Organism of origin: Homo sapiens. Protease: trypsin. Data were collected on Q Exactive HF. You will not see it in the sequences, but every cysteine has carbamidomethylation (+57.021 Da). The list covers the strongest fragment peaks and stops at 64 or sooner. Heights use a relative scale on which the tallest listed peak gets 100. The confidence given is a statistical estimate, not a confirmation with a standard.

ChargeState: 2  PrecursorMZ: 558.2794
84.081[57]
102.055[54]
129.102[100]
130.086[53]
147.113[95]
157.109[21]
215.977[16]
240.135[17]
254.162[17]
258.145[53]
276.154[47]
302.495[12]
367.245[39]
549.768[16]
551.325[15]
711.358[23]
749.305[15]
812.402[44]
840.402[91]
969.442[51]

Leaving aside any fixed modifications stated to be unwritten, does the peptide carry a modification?
Nope.

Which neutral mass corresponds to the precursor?
1114.544 Da, from (m/z − 1.00728) × 2.

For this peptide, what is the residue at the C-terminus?
Lysine, K.

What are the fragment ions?
147.113 -> y1+ +K, 276.154 -> y2+ +E, 749.305 -> y6+, 254.162 -> b2+ +RP, 367.245 -> b3+ +L, 551.325 -> b5+ +PS, 711.358 -> b6+ +C, 840.402 -> b7+ +E, 969.442 -> b8+ +E, 129.102 -> y1-H2O+, 130.086 -> y1-NH3+, 258.145 -> y2-H2O+, 812.402 -> a7+, 549.768 -> parent-NH3++, 84.081 -> K-NH3 immonium, 102.055 -> E immonium

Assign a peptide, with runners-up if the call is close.
  RPLPSCEEK [0.99]

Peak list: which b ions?
b2, b3, b5, b6, b7 and b8.

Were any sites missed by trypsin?
Missed sites: 0.

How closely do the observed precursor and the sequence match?
Referenced to the computed m/z of 558.2793, the error is +0.1 ppm.

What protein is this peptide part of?
Complement factor H (CFH, P08603), residues 257 to 265.